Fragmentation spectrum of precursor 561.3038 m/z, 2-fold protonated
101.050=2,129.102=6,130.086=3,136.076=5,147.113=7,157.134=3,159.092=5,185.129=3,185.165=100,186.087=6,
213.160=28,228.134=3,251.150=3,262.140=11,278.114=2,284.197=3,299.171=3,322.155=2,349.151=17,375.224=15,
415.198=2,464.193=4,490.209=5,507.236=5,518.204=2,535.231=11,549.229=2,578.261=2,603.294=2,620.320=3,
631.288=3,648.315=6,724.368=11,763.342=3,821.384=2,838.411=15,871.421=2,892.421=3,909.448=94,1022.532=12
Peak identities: 147.113 y1 +K | 262.140 y2 +D | 375.224 y3 +L | 724.368 y5 +YW | 838.411 y6 +N | 909.448 y7 +A | 1022.532 y8 +I | 213.160 b2 +VI | 284.197 b3 +A | 129.102 y1-H2O | 130.086 y1-NH3 | 821.384 y6-NH3 | 892.421 y7-NH3 | 185.165 a2 | 157.134 IA-CO internal | 185.129 IA internal | 186.087 AN internal | 278.114 NY internal | 299.171 IAN internal | 349.151 ANY internal | 415.198 WLD internal | 464.193 NYW internal | 535.231 ANYW internal | 578.261 YWLD internal | 136.076 immonium Y | 159.092 immonium W
Candidate: VIANYWLDK
Match confidence: very high
Lower-ranked matches: nothing close
Modified residues: none | Elemental formula: C54H80N12O14 | Calculated mass: 1120.5917 Da | Precursor error: +1.2 ppm | Cleavages seen: 7 of 8 | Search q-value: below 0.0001 | Species: Sulfurospirillum multivorans

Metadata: The study covers Sulfurospirillum multivorans and Sulfurospirillum cavolei NBRC 109482. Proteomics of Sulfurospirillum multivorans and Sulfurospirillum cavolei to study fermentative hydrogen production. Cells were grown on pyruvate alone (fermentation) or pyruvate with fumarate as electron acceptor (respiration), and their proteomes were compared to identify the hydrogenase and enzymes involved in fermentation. Conditions of this sample: material: cells; extract: crude extract, short SDS gel cleanup. The digest was prepared with trypsin. Fragmentation was carried out by HCD, with Orbitrap Fusion as the instrument.